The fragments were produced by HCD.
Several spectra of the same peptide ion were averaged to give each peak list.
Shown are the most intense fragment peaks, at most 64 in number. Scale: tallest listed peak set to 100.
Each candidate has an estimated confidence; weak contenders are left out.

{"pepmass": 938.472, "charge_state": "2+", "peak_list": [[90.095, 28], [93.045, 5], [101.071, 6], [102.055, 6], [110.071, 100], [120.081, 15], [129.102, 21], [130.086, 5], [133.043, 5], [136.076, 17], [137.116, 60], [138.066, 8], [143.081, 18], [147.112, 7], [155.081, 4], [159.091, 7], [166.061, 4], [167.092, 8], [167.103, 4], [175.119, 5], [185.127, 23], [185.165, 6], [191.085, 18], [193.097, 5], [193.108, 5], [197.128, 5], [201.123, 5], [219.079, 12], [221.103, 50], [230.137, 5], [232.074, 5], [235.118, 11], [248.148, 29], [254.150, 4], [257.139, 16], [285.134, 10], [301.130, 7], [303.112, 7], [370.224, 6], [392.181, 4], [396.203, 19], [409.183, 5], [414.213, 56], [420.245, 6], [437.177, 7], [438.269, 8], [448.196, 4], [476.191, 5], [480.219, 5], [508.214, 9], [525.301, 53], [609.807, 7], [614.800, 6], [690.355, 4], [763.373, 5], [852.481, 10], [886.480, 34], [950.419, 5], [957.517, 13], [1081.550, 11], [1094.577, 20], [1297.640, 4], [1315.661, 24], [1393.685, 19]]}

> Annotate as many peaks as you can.
Imm-H (110.071); b3 (414.213); y5 (525.301); y13 (1315.661); y1 (185.127); b3-18 (396.203); Imm-Y (136.076); Imm-F (120.081); y11 (1081.550); y8 (852.481); y4 (438.269); y12^2+ (609.807); internal YHF (448.196); y13-18 (1297.640); internal PGV (254.150)

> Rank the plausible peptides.
1. LYHFPHGGDVIDSPGVR[+10.0083] [0.99]

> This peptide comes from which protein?
Small ribosomal subunit biogenesis GTPase RsgA (rsgA, P39286), residues 255 to 271.